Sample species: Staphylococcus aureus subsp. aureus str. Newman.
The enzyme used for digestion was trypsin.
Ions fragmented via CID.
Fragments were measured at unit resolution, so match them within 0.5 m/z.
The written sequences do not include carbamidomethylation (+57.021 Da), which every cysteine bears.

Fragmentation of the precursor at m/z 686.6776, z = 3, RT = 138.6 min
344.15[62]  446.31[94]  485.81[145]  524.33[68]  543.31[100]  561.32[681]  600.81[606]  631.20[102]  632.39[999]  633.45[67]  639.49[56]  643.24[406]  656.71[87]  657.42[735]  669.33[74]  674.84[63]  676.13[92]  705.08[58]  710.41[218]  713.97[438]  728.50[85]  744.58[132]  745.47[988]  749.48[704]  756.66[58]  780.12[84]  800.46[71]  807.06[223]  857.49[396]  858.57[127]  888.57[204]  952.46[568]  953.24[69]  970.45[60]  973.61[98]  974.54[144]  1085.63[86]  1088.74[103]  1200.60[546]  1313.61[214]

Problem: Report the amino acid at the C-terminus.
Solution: It is lysine (K).

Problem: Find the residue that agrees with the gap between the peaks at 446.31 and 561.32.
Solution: gap=115.01; residue=aspartate (D); residue mass=115.03

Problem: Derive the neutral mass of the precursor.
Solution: 2057.011 Da, found by subtracting 1.00728 from the m/z and multiplying the difference by 3.

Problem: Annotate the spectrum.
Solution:
mz,ion
446.31,y3
561.32,y4
632.39,y5
745.47,y6
858.57,y7
973.61,y8
1088.74,y9
674.84,y11^2+
524.33,b4
639.49,b5
857.49,b7
970.45,b8
485.81,b8^2+
1085.63,b9
1200.60,b10
600.81,b10^2+
1313.61,b11
657.42,b11^2+
713.97,b12^2+
749.48,b13^2+
807.06,b14^2+
888.57,b15^2+
952.46,b16^2+
728.50,y6-NH3
705.08,b12-H2O^2+
543.31,b9^2+ or y4-H2O
710.41,b6 or y12^2+
633.45,y5 13C

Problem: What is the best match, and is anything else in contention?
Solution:
  R(+10.01)EEVDAFLDDIIADYQK(+8.01) (99%)

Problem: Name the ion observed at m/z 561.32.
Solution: At m/z 561.32: y4, corresponding to the last 4 residues (DYQK), charge 1+.

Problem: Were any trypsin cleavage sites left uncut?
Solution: Zero missed sites.

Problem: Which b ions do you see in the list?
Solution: b4, b5, b7, b8, b9, b10, b11, b12, b13, b14, b15 and b16.